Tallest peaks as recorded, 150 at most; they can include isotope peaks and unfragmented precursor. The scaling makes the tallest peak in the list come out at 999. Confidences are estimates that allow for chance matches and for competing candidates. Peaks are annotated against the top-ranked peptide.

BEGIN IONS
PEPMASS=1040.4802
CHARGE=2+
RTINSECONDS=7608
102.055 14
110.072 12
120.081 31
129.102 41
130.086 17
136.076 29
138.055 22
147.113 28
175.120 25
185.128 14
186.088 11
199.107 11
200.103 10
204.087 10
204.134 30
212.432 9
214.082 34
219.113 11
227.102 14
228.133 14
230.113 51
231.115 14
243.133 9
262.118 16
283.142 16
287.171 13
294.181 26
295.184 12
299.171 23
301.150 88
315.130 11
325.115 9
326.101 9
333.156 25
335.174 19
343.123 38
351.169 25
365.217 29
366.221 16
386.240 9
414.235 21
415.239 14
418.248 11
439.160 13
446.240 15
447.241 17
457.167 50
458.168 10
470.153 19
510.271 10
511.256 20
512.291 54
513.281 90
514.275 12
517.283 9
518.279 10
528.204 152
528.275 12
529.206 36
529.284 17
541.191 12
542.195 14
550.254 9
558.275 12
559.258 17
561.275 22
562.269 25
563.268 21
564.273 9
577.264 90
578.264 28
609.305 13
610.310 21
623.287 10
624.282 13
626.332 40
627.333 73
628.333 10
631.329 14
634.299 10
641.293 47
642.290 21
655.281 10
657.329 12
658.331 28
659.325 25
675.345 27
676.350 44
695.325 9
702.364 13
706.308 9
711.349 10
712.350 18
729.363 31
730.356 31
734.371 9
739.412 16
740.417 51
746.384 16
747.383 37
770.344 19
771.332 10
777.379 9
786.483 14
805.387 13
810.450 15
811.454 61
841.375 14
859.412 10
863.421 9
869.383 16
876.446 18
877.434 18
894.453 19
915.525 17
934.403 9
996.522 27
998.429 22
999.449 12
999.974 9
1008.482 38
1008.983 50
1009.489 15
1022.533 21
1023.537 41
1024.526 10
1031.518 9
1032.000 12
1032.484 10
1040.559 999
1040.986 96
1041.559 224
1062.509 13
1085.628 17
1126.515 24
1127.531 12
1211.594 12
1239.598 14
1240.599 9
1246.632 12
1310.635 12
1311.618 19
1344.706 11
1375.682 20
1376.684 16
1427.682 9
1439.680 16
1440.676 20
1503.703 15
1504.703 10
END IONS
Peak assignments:
- imm E, 102.055
- y1-H2O, 129.102
- y1-NH3, 130.086
- imm Y, 136.076
- y1, 147.113
- a2, 186.088
- y2, 204.134
- b2, 214.082
- y3-CH4SO, 287.171
- NAI internal, 299.171
- a3, 315.130
- b3-H2O, 325.115
- b3-NH3, 326.101
- b3, 343.123
- y3, 351.169
- b4-H2O, 439.160
- b4, 457.167
- b4 M+1, 458.168
- b5, 528.204
- b5 M+1, 529.206
- KEYE internal, 550.254
- y5-H2O, 559.258
- y5, 577.264
- y5 M+1, 578.264
- b6-H2O, 623.287
- b6, 641.293
- b6 M+1, 642.290
- y6, 706.308
- y12-H2O++, 711.349
- b7, 770.344
- b8, 841.375
- y7, 869.383
- y8, 998.429
- prec-CH4SO++, 1008.482
- prec-CH4SO++ M+1, 1008.983
- prec-CH4SO++ M+2, 1009.489
- y9-CH4SO, 1062.509
- y9, 1126.515
- b11, 1211.594
- y10, 1239.598
- y10 M+1, 1240.599
- y11-CH4SO, 1246.632
- y11, 1310.635
- y12-CH4SO, 1375.682
- y12-CH4SO M+1, 1376.684
- y12, 1439.680
- y12 M+1, 1440.676
- b13, 1503.703
- b13 M+1, 1504.703
Best candidate: [+27.9949]-NAENAIEALKEYEPEM[+15.9949]GK
Confidence: moderate
Lower-ranked matches: [+27.9949]-NAENAIEALKEYEP[+15.9949]EMGK, very weak
The doubt is over which residue is modified.
Precursor neutral mass: 2078.946 Da

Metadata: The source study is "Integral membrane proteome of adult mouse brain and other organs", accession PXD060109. Derived from Mus musculus. Digest: trypsin.